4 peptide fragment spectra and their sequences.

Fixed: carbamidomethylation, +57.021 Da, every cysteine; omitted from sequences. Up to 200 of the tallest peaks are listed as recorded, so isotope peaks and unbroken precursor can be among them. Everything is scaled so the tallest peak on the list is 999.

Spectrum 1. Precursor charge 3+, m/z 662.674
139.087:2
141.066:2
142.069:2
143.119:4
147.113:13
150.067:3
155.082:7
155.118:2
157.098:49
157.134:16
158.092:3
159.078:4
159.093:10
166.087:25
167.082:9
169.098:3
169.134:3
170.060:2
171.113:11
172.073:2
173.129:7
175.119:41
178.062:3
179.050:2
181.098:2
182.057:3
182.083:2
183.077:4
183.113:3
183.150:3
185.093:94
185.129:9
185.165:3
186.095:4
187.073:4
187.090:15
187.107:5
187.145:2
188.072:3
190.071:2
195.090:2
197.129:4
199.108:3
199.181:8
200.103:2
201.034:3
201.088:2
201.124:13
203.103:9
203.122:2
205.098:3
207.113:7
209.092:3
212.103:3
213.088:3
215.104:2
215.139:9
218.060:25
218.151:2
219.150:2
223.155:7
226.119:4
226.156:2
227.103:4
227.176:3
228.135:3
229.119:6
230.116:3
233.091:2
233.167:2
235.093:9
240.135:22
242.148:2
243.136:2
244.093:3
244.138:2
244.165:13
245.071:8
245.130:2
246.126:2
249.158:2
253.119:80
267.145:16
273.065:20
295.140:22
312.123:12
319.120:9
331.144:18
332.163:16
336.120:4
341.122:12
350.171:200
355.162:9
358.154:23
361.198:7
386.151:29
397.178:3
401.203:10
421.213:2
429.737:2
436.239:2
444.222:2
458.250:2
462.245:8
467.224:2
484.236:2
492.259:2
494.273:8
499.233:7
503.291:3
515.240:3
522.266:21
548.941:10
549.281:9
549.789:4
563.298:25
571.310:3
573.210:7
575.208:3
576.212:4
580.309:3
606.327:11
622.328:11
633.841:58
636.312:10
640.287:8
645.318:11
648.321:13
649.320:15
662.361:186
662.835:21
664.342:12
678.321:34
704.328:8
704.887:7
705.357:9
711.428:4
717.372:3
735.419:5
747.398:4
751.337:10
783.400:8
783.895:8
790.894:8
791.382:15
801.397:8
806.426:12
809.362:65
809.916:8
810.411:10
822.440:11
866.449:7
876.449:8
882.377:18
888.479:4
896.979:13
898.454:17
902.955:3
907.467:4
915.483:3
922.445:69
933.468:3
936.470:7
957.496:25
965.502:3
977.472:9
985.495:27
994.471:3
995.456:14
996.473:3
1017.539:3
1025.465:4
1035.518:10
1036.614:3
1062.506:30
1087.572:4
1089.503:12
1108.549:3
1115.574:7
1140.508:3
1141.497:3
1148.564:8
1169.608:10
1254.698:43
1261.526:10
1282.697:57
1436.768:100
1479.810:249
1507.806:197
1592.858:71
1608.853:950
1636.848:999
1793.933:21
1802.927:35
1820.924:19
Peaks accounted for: 175.12 -> y1; 361.20 -> y2; 462.25 -> y3; 563.30 -> y4; 678.32 -> y5; 809.36 -> y6; 922.45 -> y7; 171.11 -> b2; 158.09 -> y1-NH3; 143.12 -> a2; 159.09 -> imm W
Leading candidate: AVRNYKGCLLMDTTWR with an M+2 precursor (prob. 85%)
Modifications: only the fixed ones
Formula: C86H138N26O24S2
Matched intensity: 6%
Backbone bonds with an ion: 8 of 15
Organism: Sordaria macrospora

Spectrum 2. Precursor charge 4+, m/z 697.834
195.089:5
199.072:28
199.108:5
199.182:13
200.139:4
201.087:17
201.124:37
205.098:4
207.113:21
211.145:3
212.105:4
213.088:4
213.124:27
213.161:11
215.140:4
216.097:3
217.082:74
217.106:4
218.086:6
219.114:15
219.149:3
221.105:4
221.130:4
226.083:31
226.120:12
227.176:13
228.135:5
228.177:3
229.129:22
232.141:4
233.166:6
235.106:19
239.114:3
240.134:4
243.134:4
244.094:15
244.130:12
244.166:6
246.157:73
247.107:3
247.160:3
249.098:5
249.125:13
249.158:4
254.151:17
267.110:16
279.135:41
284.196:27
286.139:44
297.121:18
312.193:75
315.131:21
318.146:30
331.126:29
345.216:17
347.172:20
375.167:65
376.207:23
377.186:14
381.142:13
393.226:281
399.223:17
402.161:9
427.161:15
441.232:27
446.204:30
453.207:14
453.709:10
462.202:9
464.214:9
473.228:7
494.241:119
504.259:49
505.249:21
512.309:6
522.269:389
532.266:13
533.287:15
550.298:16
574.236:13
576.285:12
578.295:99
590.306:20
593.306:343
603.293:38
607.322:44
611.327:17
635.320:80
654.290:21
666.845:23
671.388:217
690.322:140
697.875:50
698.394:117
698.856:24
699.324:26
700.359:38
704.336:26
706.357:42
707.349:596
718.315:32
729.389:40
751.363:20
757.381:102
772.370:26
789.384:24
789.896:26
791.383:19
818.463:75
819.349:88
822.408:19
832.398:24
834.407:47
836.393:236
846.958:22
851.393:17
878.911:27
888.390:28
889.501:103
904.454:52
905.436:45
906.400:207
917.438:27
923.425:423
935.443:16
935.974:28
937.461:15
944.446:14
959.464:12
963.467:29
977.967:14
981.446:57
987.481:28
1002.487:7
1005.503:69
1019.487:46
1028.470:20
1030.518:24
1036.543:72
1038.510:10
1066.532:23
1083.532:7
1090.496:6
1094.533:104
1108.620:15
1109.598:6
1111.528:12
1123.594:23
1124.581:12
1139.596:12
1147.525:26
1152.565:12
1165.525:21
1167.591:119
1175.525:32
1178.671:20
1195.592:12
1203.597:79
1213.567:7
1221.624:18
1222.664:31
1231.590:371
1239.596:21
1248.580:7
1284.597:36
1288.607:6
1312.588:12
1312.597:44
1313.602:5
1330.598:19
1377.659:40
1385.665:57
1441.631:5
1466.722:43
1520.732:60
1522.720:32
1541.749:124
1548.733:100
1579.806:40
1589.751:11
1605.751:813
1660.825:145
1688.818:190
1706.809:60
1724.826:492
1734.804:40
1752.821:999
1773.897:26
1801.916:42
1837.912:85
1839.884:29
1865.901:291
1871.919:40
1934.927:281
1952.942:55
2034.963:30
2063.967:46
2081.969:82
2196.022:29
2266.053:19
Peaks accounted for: 246.16 -> y2; 393.23 -> y3; 522.27 -> y4; 593.31 -> y5; 707.35 -> y6; 836.39 -> y7; 923.43 -> y8; 603.29 -> y16 3+; 977.97 -> y17 2+; 1288.61 -> y23 2+; 213.12 -> b2; 312.19 -> b3; 441.23 -> b4; 578.30 -> b5; 635.32 -> b6; 706.36 -> b7; 834.41 -> b8; 981.45 -> b9; 1094.53 -> b10; 1231.59 -> b11; 1385.67 -> b13; 1548.73 -> b14; 1605.75 -> b15; 1752.82 -> b16; 1865.90 -> b17; 1952.94 -> b18; 2081.97 -> b19; 2196.02 -> b20; 229.13 -> y2-NH3; 504.26 -> y4-H2O; 690.32 -> y6-NH3; 906.40 -> y8-NH3; 453.21 -> y8-H2O 2+; 1019.49 -> y9-NH3; 1167.59 -> b11-CH4SO; 1541.75 -> b15-CH4SO; 1688.82 -> b16-CH4SO; 1734.80 -> b16-H2O; 1801.92 -> b17-CH4SO; 1934.93 -> b18-H2O; 2063.97 -> b19-H2O; 284.20 -> a3; 550.30 -> a5; 607.32 -> a6; 1066.53 -> a10; 1203.60 -> a11; 1520.73 -> a14; 1724.83 -> a16; 1837.91 -> a17; 195.09 -> internal HG; 199.07 -> internal SE-H2O; 201.09 -> internal AE; 201.12 -> internal LS; 205.10 -> internal GF; 216.10 -> internal EN-CO; 217.08 -> internal SE; 219.11 -> internal FA; 226.08 -> internal EN-H2O; 239.11 -> internal EH-CO; 244.09 -> internal EN; 249.10 -> internal EH-H2O; 267.11 -> internal EH; 297.12 -> internal ENA-H2O; 315.13 -> internal ENA; 318.15 -> internal PGY; 331.13 -> internal SEN; 375.17 -> internal PGYG; 402.16 -> internal SENA; 462.20 -> internal NAEF; 218.09 -> internal SE iso1; 247.16 -> y2 iso1; 453.71 -> y8-H2O 2+ iso1
Leading candidate: [Formyl]-IAVEHGAQM[Oxidation]IHPGYGFLSENAEFAR (prob. 90%)
Modifications: formylation on the N-terminus and oxidation on M9
Formula: C124H182N34O38S
Matched intensity: 71%
Backbone bonds with an ion: 21 of 24
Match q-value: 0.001
Organism: Sordaria macrospora

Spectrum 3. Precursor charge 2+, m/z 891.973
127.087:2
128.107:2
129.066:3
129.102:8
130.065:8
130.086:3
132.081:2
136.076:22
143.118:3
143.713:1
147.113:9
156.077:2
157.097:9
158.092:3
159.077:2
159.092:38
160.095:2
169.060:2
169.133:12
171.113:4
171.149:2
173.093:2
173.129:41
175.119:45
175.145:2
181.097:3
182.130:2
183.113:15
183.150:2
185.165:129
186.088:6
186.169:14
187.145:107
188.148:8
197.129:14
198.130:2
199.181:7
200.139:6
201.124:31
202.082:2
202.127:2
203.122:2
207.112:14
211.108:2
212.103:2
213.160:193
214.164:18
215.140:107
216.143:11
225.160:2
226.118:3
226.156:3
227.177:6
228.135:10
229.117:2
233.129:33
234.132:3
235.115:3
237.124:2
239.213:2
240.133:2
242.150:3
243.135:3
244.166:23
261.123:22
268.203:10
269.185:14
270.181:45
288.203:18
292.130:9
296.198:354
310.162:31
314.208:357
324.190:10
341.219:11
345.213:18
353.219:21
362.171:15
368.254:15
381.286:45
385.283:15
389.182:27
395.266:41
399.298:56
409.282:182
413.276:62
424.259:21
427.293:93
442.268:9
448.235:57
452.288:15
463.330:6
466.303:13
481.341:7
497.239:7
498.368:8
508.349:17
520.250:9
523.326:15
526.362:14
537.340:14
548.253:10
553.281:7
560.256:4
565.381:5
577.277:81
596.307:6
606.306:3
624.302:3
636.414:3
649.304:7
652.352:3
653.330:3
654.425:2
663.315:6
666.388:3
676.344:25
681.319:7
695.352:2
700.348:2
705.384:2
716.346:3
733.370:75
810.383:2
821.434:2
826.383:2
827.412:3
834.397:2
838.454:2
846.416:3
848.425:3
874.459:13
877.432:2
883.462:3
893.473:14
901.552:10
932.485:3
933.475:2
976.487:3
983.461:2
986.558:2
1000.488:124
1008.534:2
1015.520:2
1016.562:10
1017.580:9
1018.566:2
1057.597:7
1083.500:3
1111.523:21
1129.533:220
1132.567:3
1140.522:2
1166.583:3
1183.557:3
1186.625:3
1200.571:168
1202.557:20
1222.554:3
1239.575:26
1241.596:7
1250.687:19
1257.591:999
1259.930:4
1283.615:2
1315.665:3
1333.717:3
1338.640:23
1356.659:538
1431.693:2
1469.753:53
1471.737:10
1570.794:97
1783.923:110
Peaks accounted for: 175.12 -> y1; 288.20 -> y2; 448.24 -> y3; 577.28 -> y4; 676.34 -> y5; 733.37 -> y6; 1000.49 -> y9; 1129.53 -> y10; 1200.57 -> y11; 1257.59 -> y12; 1356.66 -> y13; 1469.75 -> y14; 1570.79 -> y15; 213.16 -> b2; 314.21 -> b3; 427.29 -> b4; 526.36 -> b5; 654.43 -> b7; 158.09 -> y1-NH3; 560.26 -> y4-NH3; 716.35 -> y6-NH3; 983.46 -> y9-NH3; 1111.52 -> y10-H2O; 1239.58 -> y12-H2O; 1338.64 -> y13-H2O; 296.20 -> b3-H2O; 409.28 -> b4-H2O; 508.35 -> b5-H2O; 636.41 -> b7-H2O; 185.17 -> a2; 399.30 -> a4; 498.37 -> a5; 883.46 -> p-NH3 2+; 129.07 -> internal GA; 129.10 -> internal VG-CO; 143.12 -> internal GL-CO; 157.10 -> internal VG; 171.11 -> internal GL; 173.13 -> internal VT-CO; 183.11 -> internal VT-H2O; 187.15 -> internal TI-CO; 197.13 -> internal TI-H2O; 201.12 -> internal VT; 211.11 -> internal VE-H2O; 215.14 -> internal TI; 228.14 -> internal VGA; 229.12 -> internal VE; 270.18 -> internal IVG; 341.22 -> internal IVGA; 413.28 -> internal VTIV; 186.17 -> a2 iso1; 188.15 -> internal TI-CO iso1; 198.13 -> internal TI-H2O iso1; 202.13 -> internal VT iso1; 214.16 -> b2 iso1; 216.14 -> internal TI iso1
Leading candidate: IVTIVGAED[Dehydrated]GLGVECLR (prob. 85%)
Modifications: dehydration on D9
Formula: C77H131N21O25S
Matched intensity: 82%
Backbone bonds with an ion: 13 of 16
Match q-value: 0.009
Organism: Sordaria macrospora

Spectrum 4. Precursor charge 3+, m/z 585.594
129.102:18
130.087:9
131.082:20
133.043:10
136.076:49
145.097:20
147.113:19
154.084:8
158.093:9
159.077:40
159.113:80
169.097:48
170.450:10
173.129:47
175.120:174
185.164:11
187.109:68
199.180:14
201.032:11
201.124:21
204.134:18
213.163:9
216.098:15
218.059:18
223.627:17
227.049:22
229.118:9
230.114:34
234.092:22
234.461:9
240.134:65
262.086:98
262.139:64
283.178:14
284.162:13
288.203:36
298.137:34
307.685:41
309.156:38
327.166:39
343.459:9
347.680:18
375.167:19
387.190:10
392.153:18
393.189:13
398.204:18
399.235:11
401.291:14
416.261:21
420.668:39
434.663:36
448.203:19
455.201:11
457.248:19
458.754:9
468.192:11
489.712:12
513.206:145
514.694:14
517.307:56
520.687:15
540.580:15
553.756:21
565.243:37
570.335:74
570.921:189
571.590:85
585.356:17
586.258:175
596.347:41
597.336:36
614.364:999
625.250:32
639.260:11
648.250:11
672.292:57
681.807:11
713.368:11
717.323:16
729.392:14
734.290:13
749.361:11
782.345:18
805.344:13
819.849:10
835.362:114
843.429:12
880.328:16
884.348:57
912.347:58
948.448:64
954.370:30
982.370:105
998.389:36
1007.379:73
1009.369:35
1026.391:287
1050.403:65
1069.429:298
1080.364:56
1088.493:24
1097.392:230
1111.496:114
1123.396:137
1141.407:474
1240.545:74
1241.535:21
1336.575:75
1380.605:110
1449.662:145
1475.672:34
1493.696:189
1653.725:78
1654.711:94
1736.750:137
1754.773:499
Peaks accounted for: 175.12 -> y1; 288.20 -> y2; 416.26 -> y3; 517.31 -> y4; 614.36 -> y5; 307.69 -> y5 2+; 729.39 -> y6; 843.43 -> y7; 1380.61 -> y11; 1493.70 -> y12; 1653.73 -> y13; 262.09 -> b2; 375.17 -> b3; 912.35 -> b7; 1026.39 -> b8; 1141.41 -> b9; 158.09 -> y1-NH3; 399.24 -> y3-NH3; 596.35 -> y5-H2O; 597.34 -> y5-NH3; 681.81 -> y11-H2O 2+; 1475.67 -> y12-H2O; 1009.37 -> b8-NH3; 1123.40 -> b9-H2O; 234.09 -> a2; 884.35 -> a7; 998.39 -> a8; 1754.77 -> p; 230.11 -> internal TQ; 309.16 -> internal PTQ-H2O; 327.17 -> internal PTQ; 133.04 -> imm C(cam)
Leading candidate: TCLLEQENDPTQLR + a calcium ion in place of two protons (+37.947 Da) (site open) (prob. 90%)
Organism: Sordaria macrospora

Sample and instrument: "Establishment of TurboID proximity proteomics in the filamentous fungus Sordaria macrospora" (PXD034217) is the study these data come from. In terms of species, the sample is from Sordaria macrospora. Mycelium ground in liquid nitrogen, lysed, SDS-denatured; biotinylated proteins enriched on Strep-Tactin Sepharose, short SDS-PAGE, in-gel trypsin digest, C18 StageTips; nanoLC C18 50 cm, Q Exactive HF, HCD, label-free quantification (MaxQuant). Conditions of this sample: material: mycelium; medium: Sordaria Westergaard's medium with 50 nM biotin and 40 mg/L arginine; time: 4 days growth; treatment: biotin boost 10 µM, 30 min; extract: biotin affinity purification (Strep-Tactin). Digestion was done with trypsin. For these measurements the instrument was Q Exactive HF. Where isotope peaks gave a fragment's charge, it was converted to its singly charged m/z.